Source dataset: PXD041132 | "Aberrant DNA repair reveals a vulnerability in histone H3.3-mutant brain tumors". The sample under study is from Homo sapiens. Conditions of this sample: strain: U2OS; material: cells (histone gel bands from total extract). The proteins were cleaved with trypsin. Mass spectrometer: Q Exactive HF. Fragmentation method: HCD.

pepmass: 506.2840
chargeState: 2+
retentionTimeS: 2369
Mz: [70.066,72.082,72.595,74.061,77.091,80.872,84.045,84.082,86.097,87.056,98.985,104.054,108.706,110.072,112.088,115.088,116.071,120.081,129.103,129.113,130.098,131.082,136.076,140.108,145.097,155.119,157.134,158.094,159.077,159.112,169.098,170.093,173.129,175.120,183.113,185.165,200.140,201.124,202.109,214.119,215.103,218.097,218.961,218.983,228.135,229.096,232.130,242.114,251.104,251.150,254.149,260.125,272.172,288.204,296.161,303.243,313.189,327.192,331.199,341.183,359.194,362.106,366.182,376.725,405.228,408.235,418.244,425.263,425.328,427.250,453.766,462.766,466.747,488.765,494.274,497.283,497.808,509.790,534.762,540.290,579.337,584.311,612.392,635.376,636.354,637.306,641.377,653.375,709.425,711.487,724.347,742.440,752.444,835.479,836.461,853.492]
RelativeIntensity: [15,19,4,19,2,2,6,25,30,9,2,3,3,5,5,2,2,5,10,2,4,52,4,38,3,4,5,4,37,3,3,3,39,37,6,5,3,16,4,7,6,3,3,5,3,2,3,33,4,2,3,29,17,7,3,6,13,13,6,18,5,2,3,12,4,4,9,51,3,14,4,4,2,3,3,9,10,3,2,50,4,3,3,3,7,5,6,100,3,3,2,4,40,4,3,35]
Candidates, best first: {"SATVIDHLR": 0.99}
Mods: none; Theoretical neutral mass: 1010.5509 Da; Error: +2.5 ppm; Backbone bonds with an ion: 8 of 8; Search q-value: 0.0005; Measured neutral mass: 1010.553 Da; Order taken from the database: none
Ions assigned:
m/z 175.120: y(1)
m/z 288.204: y(2)
m/z 425.263: y(3)
m/z 540.290: y(4)
m/z 653.375: y(5)
m/z 327.192: y(5)²⁺
m/z 752.444: y(6)
m/z 376.725: y(6)²⁺
m/z 853.492: y(7)
m/z 427.250: y(7)²⁺
m/z 462.766: y(8)²⁺
m/z 159.077: b(2)
m/z 260.125: b(3)
m/z 359.194: b(4)
m/z 158.094: y(1)-NH3
m/z 408.235: y(3)-NH3
m/z 636.354: y(5)-NH3
m/z 835.479: y(7)-H2O
m/z 836.461: y(7)-NH3
m/z 418.244: y(7)-H2O²⁺
m/z 453.766: y(8)-H2O²⁺
m/z 242.114: b(3)-H2O
m/z 341.183: b(4)-H2O
m/z 131.082: a(2)
m/z 232.130: a(3)
m/z 331.199: a(4)
m/z 497.283: parent-H2O²⁺
m/z 173.129: internal TV-CO
m/z 183.113: internal TV-H2O
m/z 201.124: internal TV
m/z 251.150: internal HL
m/z 366.182: internal IDH
m/z 72.082: immonium V
m/z 74.061: immonium T
m/z 86.097: immonium L/I
m/z 110.072: immonium H
m/z 112.088: immonium R-NH3
m/z 129.113: immonium R